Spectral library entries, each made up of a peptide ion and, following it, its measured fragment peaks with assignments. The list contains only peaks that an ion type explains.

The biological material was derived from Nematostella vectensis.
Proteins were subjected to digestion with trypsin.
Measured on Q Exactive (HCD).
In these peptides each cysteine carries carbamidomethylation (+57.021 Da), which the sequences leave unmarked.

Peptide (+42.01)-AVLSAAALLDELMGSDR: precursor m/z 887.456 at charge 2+
175.12	17	y1
213.12	23	b2
326.21	27	b3
395.23	24	b4-H2O
434.20	33	y4
466.27	84	b5-H2O
555.32	100	b6
565.24	18	y5
626.35	80	b7
922.40	62	y8
1018.46	18	y9-NH3
1035.47	64	y9
1148.57	49	y10
1219.60	32	y11
1290.63	19	y12
1448.69	18	y14
Estimated confidence: 99%

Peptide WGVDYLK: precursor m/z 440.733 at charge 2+
72.08	58	V immonium
84.08	25	K-NH3 immonium
86.10	100	L/I immonium
88.04	9	D immonium
101.11	1	K immonium
129.10	43	y1-H2O
130.09	31	y1-NH3
136.08	24	Y immonium
147.11	53	y1
159.09	76	W immonium
242.19	3	y2-H2O
244.11	7	b2
251.10	1	DY-CO internal
260.20	14	y2
272.12	7	GVD internal
279.10	4	DY internal
378.17	2	VDY internal
423.26	13	y3
432.22	35	parent-NH3++
435.18	5	GVDY internal
520.28	7	y4-H2O
538.29	10	y4
637.35	7	y5
694.38	25	y6
Estimated confidence: 99%